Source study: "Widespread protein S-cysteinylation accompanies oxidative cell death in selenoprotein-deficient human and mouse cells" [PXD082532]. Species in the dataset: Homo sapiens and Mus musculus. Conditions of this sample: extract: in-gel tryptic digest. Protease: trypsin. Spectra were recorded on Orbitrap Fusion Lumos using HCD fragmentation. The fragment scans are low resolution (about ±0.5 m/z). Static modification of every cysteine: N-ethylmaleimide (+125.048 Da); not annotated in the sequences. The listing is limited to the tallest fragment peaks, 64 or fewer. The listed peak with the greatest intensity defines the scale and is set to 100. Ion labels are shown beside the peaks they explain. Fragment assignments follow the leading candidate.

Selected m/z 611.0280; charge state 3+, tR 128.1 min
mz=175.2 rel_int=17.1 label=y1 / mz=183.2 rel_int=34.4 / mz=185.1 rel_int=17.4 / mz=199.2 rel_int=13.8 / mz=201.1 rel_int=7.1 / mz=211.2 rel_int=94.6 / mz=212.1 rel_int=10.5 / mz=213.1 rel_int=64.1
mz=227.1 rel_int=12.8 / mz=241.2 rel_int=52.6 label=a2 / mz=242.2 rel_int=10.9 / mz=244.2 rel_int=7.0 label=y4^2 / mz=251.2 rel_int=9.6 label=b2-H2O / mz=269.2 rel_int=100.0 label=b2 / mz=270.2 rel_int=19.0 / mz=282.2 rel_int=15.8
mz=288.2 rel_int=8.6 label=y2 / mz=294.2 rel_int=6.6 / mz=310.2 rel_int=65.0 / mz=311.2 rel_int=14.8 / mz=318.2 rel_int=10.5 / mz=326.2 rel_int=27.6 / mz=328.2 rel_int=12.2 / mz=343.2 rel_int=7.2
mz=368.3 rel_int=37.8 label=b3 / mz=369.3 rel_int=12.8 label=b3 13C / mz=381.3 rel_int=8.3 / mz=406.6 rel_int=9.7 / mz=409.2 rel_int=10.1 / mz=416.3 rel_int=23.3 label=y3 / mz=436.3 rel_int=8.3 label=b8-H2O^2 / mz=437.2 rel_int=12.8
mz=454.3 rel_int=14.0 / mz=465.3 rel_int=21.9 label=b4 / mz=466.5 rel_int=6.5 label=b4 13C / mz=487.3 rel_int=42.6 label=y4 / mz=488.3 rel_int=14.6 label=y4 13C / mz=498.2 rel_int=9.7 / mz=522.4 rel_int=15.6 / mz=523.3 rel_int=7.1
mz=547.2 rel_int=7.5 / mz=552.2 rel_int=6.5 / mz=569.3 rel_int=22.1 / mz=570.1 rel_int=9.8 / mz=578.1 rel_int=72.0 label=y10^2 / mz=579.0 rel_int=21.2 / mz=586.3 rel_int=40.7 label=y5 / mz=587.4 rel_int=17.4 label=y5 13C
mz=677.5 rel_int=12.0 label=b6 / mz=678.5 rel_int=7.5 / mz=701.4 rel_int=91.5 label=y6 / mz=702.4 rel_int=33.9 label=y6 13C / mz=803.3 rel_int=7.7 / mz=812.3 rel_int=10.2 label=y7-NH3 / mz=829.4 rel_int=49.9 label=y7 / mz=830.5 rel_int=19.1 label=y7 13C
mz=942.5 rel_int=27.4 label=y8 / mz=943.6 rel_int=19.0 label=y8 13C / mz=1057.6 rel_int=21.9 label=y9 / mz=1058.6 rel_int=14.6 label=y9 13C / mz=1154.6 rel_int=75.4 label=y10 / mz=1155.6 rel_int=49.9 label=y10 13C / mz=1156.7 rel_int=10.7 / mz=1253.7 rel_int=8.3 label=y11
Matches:
* (+42.01)-LLVPLVPDLQDVAQLR [85%]
* something else [15%]
Formula: C84H143N21O24; Calculated mass: 1830.0615 Da; Precursor mass error: +0.4 ppm; Explained intensity: 60%; Backbone bonds with an ion: 14 of 15; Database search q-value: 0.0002; Order not fixed by the main ion series: L1-L2